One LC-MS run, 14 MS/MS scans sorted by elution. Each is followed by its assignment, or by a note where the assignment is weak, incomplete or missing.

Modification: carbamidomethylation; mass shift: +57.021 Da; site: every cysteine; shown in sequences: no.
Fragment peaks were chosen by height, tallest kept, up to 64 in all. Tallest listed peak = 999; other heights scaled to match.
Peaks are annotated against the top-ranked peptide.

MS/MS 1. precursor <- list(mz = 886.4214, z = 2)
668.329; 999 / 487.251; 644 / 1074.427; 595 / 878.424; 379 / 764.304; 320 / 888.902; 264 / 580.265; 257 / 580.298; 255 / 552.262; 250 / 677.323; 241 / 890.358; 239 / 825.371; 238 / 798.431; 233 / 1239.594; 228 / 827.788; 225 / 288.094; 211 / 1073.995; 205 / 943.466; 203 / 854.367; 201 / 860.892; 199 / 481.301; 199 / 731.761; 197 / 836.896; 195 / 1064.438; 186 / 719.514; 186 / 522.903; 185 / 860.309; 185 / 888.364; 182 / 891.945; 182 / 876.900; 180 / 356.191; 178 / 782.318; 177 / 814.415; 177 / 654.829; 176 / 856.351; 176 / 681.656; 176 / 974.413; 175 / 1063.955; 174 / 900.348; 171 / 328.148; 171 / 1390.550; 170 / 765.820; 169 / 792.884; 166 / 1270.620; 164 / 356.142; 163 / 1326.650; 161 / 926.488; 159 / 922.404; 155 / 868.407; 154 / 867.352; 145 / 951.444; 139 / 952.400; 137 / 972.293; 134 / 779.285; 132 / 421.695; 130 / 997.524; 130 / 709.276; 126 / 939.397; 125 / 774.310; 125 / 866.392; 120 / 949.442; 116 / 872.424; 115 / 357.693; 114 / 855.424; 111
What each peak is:
487.251  y4+
798.431  y7+
926.488  y8+
974.413  b10+
997.524  y9+
Interpretation: TSSQNGAEAQTPLPQDK
Probability: 90%
Bonds covered: 4 of 16 | Residues whose order the peaks leave open: T1-E8, T11-L13, P14-K17

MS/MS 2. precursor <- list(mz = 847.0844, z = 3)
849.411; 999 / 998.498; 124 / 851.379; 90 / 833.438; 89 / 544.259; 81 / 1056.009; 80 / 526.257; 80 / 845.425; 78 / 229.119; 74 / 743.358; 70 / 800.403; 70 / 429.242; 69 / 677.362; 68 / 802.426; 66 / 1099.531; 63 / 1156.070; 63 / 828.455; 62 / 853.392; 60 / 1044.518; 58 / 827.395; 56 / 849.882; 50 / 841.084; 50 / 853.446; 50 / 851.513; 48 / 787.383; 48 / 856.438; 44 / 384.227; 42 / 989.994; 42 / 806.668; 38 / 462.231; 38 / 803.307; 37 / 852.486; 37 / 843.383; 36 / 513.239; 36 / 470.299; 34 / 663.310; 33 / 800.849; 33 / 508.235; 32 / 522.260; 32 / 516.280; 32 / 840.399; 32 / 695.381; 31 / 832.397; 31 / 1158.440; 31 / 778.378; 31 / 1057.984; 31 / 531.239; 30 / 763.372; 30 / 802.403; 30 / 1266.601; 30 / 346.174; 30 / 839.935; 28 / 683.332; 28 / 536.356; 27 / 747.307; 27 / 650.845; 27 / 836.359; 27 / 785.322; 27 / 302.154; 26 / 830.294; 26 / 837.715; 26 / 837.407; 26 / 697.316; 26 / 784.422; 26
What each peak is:
229.119  b2+
526.257  b5-H2O+
544.259  b5+
743.358  y13++
800.403  y7+
841.084  prec-H2O+++
989.994  y18-NH3++
998.498  y18++
1044.518  y9+
1056.009  b19++
1099.531  y20++
1156.070  y21++
Interpretation: EVISDPSTPKPNTEPFAHYPQGK
Probability: 90%
Bonds covered: 7 of 22 | Residues whose order the peaks leave open: E1-V2, S4-D5, P6-K10, P11-E14, P15-F16, A17-Y19, P20-K23

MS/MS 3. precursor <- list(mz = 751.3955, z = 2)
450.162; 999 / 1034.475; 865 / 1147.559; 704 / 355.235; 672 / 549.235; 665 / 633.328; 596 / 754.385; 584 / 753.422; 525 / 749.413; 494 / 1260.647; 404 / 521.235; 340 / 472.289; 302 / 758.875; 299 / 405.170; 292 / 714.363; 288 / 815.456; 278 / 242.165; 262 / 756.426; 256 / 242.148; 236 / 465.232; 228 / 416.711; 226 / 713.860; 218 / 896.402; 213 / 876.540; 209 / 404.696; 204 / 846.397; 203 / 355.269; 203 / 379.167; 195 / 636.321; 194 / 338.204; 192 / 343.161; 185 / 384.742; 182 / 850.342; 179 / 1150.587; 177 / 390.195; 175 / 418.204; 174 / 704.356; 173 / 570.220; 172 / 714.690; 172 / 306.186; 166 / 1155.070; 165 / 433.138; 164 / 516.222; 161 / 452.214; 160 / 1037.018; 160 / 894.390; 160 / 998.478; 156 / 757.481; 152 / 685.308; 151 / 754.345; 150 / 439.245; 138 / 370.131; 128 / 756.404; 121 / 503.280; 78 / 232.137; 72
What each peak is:
242.148  b2+
338.204  b3-NH3+
343.161  internal AAEA
355.235  b3+
633.328  y6+
704.356  y7+
1034.475  y11+
1147.559  y12+
1260.647  y13+
Interpretation: LQILGSDAAEAQASK
Probability: 90%
Bonds covered: 5 of 14 | Residues whose order the peaks leave open: L1-Q2, G5-A8, E10-K15

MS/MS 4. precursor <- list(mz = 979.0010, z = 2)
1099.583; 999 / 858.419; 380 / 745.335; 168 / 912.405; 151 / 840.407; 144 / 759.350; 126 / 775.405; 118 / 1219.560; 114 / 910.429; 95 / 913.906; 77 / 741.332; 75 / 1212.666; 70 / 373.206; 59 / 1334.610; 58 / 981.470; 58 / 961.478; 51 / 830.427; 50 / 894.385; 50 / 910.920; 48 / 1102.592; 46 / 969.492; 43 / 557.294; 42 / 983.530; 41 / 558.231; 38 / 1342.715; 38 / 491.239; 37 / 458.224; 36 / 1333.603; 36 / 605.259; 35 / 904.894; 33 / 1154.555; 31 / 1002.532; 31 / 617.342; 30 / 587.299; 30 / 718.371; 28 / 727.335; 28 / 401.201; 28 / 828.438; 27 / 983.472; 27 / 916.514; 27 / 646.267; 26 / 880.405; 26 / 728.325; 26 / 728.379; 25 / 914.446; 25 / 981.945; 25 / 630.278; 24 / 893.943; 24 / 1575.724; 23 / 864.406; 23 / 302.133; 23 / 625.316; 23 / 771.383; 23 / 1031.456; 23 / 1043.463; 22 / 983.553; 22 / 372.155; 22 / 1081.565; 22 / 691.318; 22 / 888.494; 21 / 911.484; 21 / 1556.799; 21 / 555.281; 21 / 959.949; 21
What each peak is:
302.133  b3+
373.206  a4+
401.201  b4+
458.224  internal SQEI
617.342  y7+
745.335  b7+
775.405  y9+
828.438  y18++
830.427  a8+
840.407  b8-H2O+
858.419  b8+
888.494  y10+
1002.532  y12+
1081.565  y13-H2O+
1099.583  y13+
1212.666  y14+
1556.799  y17+
Interpretation: VSDVSQEIPGGIGTGTGGGLR
Probability: 90%
Bonds covered: 8 of 20 | Residues whose order the peaks leave open: V1-D3, S5-E7, G13-T14, G15-R21

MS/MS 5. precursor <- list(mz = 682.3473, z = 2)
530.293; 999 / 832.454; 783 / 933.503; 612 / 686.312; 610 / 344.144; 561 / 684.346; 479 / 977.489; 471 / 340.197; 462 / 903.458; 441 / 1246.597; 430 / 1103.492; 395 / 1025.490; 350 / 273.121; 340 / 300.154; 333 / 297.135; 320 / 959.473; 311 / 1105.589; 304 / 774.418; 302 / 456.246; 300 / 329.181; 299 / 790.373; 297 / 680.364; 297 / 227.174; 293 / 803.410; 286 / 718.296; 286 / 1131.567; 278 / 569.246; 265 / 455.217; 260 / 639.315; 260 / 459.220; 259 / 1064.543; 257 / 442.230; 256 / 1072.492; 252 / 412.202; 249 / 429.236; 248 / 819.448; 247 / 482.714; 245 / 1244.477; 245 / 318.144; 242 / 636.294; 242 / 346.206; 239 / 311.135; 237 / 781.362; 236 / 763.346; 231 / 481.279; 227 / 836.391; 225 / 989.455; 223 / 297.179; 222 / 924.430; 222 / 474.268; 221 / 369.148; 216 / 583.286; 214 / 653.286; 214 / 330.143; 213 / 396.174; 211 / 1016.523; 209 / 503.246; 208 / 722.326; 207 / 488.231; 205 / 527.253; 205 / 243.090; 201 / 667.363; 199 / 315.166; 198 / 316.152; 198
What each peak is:
300.154  b3+
530.293  y5-NH3+
832.454  y8+
933.503  y9+
1064.543  y10+
Interpretation: DLAMTGEVTLTGR
Probability: 90%
Bonds covered: 3 of 12 | Residues whose order the peaks leave open: D1-A3, G6-R13

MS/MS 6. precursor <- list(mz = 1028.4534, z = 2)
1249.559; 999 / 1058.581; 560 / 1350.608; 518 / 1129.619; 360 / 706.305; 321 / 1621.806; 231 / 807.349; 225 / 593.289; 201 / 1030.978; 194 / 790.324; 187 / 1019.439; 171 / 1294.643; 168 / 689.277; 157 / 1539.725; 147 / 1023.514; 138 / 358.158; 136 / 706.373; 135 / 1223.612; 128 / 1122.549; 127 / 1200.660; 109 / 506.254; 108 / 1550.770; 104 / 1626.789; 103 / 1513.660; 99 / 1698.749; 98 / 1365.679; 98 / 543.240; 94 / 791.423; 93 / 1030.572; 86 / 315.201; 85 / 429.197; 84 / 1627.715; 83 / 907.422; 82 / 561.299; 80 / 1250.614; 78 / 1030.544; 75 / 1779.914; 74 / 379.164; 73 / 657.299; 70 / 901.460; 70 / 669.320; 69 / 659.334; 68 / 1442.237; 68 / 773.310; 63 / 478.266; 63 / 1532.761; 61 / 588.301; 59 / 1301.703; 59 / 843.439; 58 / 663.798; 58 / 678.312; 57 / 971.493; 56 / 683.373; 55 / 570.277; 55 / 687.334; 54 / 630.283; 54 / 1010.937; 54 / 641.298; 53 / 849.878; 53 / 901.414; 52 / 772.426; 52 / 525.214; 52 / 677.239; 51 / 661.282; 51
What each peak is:
315.201  y3+
358.158  b3+
379.164  internal NYT
429.197  b4+
478.266  y4+
543.240  b5+
593.289  y5+
678.312  a6+
689.277  b6-NH3+
706.305  b6+
706.373  y6+
790.324  b7-NH3+
807.349  b7+
849.878  y15++
1019.439  prec-H2O++
1249.559  y11+
1350.608  y12+
1513.660  y13+
1627.715  y14+
1698.749  y15+
Interpretation: DEIANYTPSDEDLDYPAK
Probability: 99%
Bonds covered: 9 of 17 | Residues whose order the peaks leave open: D1-I3, P8-D12, P16-K18

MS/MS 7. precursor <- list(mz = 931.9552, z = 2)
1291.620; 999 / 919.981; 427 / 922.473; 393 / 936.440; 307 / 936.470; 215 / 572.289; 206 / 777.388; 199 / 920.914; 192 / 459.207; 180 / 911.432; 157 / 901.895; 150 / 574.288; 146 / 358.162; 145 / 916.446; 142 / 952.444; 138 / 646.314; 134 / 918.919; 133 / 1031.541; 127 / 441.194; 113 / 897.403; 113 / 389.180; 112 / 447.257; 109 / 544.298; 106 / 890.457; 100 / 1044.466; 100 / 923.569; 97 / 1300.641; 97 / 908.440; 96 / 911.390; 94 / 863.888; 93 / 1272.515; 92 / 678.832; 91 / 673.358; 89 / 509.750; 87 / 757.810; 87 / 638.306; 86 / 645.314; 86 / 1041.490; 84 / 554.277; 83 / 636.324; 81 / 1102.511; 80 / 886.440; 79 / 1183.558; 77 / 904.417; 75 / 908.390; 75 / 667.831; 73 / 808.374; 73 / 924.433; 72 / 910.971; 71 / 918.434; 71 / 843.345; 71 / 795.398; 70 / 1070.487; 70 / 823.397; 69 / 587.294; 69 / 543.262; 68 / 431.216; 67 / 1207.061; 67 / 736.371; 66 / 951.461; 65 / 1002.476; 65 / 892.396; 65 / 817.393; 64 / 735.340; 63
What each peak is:
358.162  internal LDE
431.216  a4+
441.194  b4-H2O+
459.207  b4+
544.298  a5+
554.277  b5-H2O+
572.289  b5+
646.314  y13++
952.444  y10+
1291.620  y13+
Interpretation: TLDELPLEADSVSAGMSK
Probability: 60%

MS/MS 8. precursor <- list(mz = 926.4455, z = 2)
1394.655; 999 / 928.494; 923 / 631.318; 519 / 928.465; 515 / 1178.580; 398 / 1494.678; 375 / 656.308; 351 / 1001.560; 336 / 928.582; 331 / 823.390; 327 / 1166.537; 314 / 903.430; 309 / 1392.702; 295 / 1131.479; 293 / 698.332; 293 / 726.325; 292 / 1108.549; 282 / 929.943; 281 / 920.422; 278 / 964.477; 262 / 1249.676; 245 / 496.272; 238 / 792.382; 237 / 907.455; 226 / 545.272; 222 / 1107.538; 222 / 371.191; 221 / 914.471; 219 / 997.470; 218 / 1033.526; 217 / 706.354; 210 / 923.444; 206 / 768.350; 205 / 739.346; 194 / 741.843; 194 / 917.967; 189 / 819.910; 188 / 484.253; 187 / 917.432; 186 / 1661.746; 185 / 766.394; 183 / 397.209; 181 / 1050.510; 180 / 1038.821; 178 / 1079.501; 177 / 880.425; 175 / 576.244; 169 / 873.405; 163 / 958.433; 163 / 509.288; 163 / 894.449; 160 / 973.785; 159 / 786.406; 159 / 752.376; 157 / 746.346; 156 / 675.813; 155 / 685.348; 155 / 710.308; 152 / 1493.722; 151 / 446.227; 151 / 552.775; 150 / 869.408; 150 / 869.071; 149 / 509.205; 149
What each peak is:
545.272  y11-H2O++
656.308  b6-H2O+
710.308  y6+
823.390  y7+
917.432  prec-H2O++
1050.510  y10+
1107.538  y11+
1108.549  y11+ 13C
1178.580  y12+
1392.702  y14+
Interpretation: ECGILTAGGVAIEGSDFR
Probability: 90%
Bonds covered: 6 of 17 | Residues whose order the peaks leave open: E1-I4, L5-T6, G9-A11, E13-R18

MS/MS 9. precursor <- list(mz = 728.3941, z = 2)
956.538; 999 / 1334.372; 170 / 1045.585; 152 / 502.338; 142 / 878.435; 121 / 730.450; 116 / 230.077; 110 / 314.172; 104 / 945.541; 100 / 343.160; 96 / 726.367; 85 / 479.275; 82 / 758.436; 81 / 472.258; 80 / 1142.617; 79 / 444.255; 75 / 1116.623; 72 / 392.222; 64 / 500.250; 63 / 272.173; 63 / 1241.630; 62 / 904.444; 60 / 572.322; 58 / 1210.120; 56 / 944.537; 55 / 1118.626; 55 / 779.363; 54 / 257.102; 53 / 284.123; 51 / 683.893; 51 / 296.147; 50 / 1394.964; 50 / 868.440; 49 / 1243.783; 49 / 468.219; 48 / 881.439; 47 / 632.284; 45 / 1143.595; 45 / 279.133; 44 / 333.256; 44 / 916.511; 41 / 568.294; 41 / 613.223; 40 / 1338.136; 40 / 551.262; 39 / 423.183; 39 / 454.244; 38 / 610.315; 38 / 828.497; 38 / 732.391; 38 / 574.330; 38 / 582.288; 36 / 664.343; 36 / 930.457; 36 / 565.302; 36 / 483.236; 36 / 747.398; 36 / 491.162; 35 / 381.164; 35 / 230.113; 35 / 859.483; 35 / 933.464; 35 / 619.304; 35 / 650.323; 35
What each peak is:
314.172  b3+
472.258  a4+
500.250  b4+
502.338  y4+
730.450  y6+
859.483  y7+
956.538  y8+
1142.617  y9+
Interpretation: EALWPELDTILR
Probability: 90%
Bonds covered: 5 of 11 | Residues whose order the peaks leave open: E1-L3, L7-D8, T9-R12

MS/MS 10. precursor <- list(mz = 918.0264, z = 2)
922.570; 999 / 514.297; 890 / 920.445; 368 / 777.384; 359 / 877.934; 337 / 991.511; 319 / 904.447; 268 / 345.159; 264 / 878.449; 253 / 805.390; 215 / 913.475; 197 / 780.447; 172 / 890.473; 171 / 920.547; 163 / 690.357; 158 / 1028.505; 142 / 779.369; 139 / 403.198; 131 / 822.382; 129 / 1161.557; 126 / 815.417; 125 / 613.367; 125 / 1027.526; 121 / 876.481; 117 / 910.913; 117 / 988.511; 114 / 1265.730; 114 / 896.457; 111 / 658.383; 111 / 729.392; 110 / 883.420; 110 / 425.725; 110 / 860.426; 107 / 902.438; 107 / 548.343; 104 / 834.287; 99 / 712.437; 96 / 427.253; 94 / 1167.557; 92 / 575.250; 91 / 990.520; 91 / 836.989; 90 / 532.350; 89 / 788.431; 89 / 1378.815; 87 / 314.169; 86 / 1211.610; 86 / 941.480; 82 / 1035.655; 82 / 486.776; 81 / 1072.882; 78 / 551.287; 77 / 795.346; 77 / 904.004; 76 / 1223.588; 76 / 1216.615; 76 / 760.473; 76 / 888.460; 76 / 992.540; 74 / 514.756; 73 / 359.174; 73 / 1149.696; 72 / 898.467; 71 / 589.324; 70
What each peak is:
345.159  b3+
359.174  internal NMI
514.297  y4+
613.367  y5+
712.437  y6+
896.457  b8-NH3+
913.475  b8+
922.570  y8+
1035.655  y9+
1149.696  y10+
Interpretation: VNMILDNLPLVVPIER
Probability: 90%
Bonds covered: 7 of 15 | Residues whose order the peaks leave open: V1-M3, I4-D6, P9-L10, P13-R16

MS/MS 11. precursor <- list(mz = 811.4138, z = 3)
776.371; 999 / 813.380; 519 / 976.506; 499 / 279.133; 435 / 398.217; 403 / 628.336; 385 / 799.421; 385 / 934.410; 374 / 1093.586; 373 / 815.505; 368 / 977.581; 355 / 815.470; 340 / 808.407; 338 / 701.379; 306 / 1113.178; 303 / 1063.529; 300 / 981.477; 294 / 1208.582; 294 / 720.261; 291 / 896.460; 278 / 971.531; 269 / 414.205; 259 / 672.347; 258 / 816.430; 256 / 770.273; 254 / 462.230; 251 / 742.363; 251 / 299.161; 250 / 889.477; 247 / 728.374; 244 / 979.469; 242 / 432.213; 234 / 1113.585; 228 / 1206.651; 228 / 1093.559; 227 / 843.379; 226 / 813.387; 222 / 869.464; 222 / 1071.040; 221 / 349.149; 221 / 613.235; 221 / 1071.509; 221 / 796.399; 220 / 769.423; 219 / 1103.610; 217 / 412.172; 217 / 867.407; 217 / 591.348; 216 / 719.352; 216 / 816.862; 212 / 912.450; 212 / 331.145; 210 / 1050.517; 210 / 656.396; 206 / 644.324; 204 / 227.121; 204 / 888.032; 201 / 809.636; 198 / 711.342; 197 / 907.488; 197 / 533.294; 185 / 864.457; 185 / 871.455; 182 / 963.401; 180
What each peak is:
533.294  y5+
719.352  y7+
776.371  y8+
867.407  b8+
871.455  y9-H2O+
889.477  y9+
976.506  y10+
1063.529  y11+
1093.559  b10+
1206.651  b11+
1208.582  y12-H2O+
Interpretation: YAM(ox)DLSGLLLLYSSLGDAEGVTK
Probability: 90%
Bonds covered: 9 of 22 | Residues whose order the peaks leave open: Y1-L8, D17-A18, E19-K23

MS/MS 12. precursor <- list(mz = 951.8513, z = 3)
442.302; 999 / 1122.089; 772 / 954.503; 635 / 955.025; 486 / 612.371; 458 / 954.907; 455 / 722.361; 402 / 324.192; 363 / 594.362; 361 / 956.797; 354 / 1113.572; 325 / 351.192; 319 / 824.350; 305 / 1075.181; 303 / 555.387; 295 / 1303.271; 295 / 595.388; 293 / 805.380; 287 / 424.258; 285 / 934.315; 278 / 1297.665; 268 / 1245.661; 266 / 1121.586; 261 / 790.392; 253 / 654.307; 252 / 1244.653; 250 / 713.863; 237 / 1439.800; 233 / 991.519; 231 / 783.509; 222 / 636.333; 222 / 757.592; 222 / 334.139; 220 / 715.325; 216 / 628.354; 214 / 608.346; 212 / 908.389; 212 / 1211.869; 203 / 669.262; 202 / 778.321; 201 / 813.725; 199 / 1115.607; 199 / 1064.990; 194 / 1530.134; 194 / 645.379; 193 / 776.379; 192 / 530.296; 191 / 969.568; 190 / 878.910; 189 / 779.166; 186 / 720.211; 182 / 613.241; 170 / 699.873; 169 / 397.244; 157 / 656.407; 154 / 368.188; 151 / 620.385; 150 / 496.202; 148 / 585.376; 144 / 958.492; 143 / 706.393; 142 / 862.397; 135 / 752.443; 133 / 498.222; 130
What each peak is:
334.139  internal FAD
368.188  b5-H2O+
442.302  y4+
555.387  y5+
594.362  b7-H2O+
612.371  b7+
783.509  y7+
955.025  y18-H2O++
1113.572  b12+
1115.607  y10+
1121.586  y21++
1244.653  y11+
1245.661  y11+ 13C
1439.800  y13-NH3+
Interpretation: GSLAGLLPFADANAVVLEM(ox)ANEVLPVVK
Probability: 90%
Bonds covered: 7 of 27 | Residues whose order the peaks leave open: G1-L7, P8-A12, N13-L17, M19-N21, E22-V23, P25-K28

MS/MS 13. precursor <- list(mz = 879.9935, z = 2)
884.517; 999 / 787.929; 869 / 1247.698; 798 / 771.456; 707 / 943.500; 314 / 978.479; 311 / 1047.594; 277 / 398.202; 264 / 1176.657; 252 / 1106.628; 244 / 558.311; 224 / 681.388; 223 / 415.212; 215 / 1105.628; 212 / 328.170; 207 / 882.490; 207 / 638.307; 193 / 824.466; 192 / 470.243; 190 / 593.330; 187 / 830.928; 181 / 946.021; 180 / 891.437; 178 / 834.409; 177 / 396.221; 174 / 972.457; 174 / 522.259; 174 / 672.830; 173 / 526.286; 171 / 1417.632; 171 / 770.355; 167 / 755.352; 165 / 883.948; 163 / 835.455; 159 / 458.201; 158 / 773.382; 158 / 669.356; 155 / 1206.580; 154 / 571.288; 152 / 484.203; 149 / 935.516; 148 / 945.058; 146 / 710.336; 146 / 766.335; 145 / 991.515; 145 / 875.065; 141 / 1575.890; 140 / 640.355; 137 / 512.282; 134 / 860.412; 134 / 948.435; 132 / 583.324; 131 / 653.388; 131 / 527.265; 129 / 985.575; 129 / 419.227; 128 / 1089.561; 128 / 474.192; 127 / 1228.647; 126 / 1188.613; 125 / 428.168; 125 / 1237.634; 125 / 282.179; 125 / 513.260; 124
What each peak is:
282.179  b3+
470.243  internal PMVAA
512.282  b5+
527.265  internal PMVAAG
583.324  b6+
787.929  y15++
824.466  b9+
935.516  y8+
1105.628  y10+
1106.628  y10+ 13C
1176.657  y11+
1247.698  y12+
Interpretation: LAPMVAAGLEFLLNATK
Probability: 90%
Bonds covered: 6 of 16 | Residues whose order the peaks leave open: L1-A2, M4-V5, G8-L9, E10-K17

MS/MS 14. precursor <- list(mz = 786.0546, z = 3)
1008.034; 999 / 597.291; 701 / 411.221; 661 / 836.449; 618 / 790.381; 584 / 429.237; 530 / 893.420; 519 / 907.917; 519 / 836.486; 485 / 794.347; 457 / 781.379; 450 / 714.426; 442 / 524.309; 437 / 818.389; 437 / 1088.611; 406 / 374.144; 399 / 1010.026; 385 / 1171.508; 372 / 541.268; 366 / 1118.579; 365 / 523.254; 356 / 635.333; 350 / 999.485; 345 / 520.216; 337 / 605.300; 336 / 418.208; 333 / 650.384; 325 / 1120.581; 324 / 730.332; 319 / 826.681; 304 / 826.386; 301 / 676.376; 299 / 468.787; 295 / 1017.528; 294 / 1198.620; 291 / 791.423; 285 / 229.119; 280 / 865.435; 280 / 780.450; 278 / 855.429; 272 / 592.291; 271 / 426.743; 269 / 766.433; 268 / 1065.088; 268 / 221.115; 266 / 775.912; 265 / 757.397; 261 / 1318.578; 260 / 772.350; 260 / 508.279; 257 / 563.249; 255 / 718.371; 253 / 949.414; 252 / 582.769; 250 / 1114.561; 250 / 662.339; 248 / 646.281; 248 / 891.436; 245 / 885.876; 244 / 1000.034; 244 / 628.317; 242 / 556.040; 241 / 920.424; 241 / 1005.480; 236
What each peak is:
229.119  b2+
411.221  b4-H2O+
429.237  b4+
524.309  b5-H2O+
794.347  y6+
893.420  y7+
907.917  y16++
1171.508  y9+
1318.578  y10+
Interpretation: DILSIPVSAAAFDYVFDMEPR
Probability: 90%
Bonds covered: 7 of 20 | Residues whose order the peaks leave open: D1-I2, L3-S4, P6-A11, D13-Y14, F16-R21

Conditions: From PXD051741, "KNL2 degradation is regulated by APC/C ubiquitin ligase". The sample was prepared from Arabidopsis thaliana. The sample: extract: IgG bead affinity purification, in-gel tryptic digest. Digestion protease: trypsin. Measured on maXis.